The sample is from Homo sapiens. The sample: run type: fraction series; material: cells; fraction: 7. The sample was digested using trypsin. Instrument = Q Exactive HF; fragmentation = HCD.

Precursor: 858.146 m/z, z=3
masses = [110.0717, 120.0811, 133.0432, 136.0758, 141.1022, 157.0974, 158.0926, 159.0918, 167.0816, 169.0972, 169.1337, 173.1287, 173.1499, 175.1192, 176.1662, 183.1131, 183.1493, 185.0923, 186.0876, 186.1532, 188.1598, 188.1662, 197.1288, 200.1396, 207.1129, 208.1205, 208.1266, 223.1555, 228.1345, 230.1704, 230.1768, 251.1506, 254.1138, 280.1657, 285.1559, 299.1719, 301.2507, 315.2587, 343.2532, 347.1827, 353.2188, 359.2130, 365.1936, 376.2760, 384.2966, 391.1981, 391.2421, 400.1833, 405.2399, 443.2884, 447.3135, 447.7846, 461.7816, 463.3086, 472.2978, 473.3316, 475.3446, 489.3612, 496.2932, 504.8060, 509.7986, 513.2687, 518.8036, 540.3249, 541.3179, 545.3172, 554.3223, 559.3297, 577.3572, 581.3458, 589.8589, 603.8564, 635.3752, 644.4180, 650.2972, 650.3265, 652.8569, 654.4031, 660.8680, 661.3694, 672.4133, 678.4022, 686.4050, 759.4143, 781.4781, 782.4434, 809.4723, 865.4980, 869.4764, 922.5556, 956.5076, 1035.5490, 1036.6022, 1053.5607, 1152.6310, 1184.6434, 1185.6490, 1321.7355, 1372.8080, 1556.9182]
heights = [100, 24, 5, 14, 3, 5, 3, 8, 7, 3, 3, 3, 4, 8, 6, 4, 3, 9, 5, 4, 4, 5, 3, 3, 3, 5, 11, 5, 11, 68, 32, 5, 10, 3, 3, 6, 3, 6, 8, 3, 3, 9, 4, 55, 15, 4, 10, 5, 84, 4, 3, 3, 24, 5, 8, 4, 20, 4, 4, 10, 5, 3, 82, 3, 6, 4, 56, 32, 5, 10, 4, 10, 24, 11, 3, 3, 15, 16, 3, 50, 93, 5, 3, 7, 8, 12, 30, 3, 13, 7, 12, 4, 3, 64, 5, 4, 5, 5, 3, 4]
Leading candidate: [TMT6plex]-EISLHLNAVDVVPSSFC[Carbamidomethyl]VK[TMT6plex] 99%
Molecular formula: C110[13C]8H192N26[15N]2O33S
Calculated mass: 2571.4136 Da
Bonds covered: 18 of 18
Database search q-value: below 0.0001
Source protein: NACHT, LRR and PYD domains-containing protein 2 (NLRP2, Q9NX02)
Position in protein: 627-645
Neutral mass: 2571.416 Da
Residues whose order the peaks leave open: none
Fragment ions: 110.07 -> Imm-H | 672.41 -> b4 | 405.24 -> b5++ | 518.80 -> b7++ | 230.17 -> cleaved tag | 1053.56 -> y7 | 554.32 -> b8++ | 376.28 -> y1 | 661.37 -> b10++ | 559.33 -> b3 | 809.47 -> b5 | 120.08 -> Imm-F | 461.78 -> b6++ | 635.38 -> y3 | 475.34 -> y2 | 654.40 -> b4-H2O | 652.86 -> b10-NH3++ | 869.48 -> y5 | 782.44 -> y4 | 956.51 -> y6 | 644.42 -> a4 | 228.13 -> int LN | 603.86 -> b9++ | 185.09 -> int PS | 359.21 -> b1 | 472.30 -> b2 | 781.48 -> a5 | 922.56 -> b6 | 167.08 -> int PS-H2O | 541.32 -> b3-H2O | 299.17 -> int LNA | 251.15 -> int LH | 157.10 -> int PS-CO | 1321.74 -> b10 | 186.09 -> int NA | 400.18 -> int NAVD | 133.04 -> Imm-C(cam) | 1152.63 -> y8 | 223.16 -> int LH-CO | 509.80 -> b7-H2O++ | 545.32 -> b8-H2O++ | 1035.55 -> y7-H2O | 365.19 -> int HLN | 158.09 -> int NA-CO | 1036.60 -> b7 | 285.16 -> int NAV | 169.13 -> int VP-CO | 197.13 -> int VP | 200.14 -> int LN-CO